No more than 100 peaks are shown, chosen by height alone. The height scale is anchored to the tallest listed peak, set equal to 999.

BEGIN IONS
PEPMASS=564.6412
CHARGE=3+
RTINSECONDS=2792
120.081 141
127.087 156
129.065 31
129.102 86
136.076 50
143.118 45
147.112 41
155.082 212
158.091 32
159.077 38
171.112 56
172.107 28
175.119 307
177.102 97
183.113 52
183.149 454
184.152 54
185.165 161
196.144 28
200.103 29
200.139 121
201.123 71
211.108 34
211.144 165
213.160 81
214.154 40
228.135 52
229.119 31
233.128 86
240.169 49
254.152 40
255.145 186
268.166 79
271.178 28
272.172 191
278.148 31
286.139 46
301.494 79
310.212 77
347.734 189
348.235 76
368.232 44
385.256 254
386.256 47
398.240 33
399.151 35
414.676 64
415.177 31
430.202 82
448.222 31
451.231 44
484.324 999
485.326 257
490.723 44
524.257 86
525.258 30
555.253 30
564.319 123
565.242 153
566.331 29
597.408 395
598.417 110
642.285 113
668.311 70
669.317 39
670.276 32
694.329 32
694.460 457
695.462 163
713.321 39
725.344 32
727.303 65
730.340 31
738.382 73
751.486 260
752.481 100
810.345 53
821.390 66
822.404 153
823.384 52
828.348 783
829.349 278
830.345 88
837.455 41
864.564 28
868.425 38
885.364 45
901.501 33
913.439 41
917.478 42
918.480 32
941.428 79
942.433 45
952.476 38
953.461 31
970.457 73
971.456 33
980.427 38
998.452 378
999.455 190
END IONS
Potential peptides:
1. TGDRPDADLGPIVLPR (almost certain, 99%)
PTMs: none
Calculated mass: 1690.9002 Da
Mass error: +0.9 ppm
Share of listed intensity explained: 74%
Cleavages seen: 12 of 15
Measured neutral mass: 1690.902 Da
Peak identities: 127.087 [int(GP-CO)]; 143.118 [int(LG-CO)]; 155.082 [int(GP)]; 158.091 [y1-NH3]; 159.077 [b2]; 171.112 [int(LG)]; 175.119 [y1]; 183.149 [int(PI-CO)]; 184.152 [int(PI-CO) M+1]; 185.165 [int(IV-CO)]; 201.123 [int(DL-CO)]; 211.144 [int(PI)]; 213.160 [int(IV)]; 229.119 [int(DL)]; 255.145 [y2-NH3]; 268.166 [int(LGP)]; 272.172 [y2]; 286.139 [int(DLG)]; 310.212 [int(PIV)]; 347.734 [y6++]; 348.235 [y6++ M+1]; 368.232 [y3-NH3]; 385.256 [y3]; 386.256 [y3 M+1]; 399.151 [int(PDAD)]; 414.676 [b8++]; 415.177 [b8++ M+1]; 430.202 [b4]; 484.324 [y4]; 485.326 [y4 M+1]; 490.723 [b10-H2O++]; 597.408 [y5]; 642.285 [b6]; 694.460 [y6]; 695.462 [y6 M+1]; 713.321 [b7]; 751.486 [y7]; 810.345 [b8-H2O]; 828.348 [b8]; 829.349 [b8 M+1]; 830.345 [b8 M+2]; 864.564 [y8]; 913.439 [a9]; 941.428 [b9]; 942.433 [b9 M+1]; 970.457 [a10]; 971.456 [a10 M+1]; 998.452 [b10]; 999.455 [b10 M+1]

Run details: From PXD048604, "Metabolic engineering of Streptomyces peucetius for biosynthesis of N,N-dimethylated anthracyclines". Organism: Streptomyces peucetius subsp. caesius. Cleaved with trypsin. The instrument in this experiment was Q Exactive HF; ions were fragmented by HCD.